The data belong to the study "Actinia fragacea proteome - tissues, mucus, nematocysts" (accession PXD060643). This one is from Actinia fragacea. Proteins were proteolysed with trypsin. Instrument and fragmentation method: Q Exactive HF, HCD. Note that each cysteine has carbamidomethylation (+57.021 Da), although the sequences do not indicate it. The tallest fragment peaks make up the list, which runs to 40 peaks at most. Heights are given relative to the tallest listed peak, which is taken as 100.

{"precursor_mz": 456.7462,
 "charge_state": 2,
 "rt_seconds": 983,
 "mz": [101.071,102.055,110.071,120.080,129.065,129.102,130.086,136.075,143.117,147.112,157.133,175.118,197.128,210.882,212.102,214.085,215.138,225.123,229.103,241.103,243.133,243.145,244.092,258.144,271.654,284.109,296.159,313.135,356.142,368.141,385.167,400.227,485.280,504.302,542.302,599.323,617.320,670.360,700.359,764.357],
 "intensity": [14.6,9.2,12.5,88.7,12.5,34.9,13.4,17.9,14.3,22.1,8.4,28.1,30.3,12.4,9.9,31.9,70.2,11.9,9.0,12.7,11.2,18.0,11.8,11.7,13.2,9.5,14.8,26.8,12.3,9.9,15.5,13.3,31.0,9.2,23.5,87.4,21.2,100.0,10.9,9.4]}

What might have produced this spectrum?
ELAGGPNVR
Reliability: 98%

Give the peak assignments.
- int. AG-CO, 101.071
- a1, 102.055
- int. AG, 129.065
- y1, 175.118
- int. PN, 212.102
- a2, 215.138
- b2-H2O, 225.123
- b2, 243.133
- y4 2+, 243.145
- y5 2+, 271.654
- b3-H2O, 296.159
- y4, 485.280
- y5, 542.302
- y6, 599.323
- y7, 670.360

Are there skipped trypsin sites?
The peptide contains none.

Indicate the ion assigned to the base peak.
The signal at m/z 670.360 is annotated y7: the last 7 residues (AGGPNVR), charge 1+.

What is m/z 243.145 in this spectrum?
The peak at m/z 243.145 is y4 2+: the last 4 residues (PNVR), charge 2+.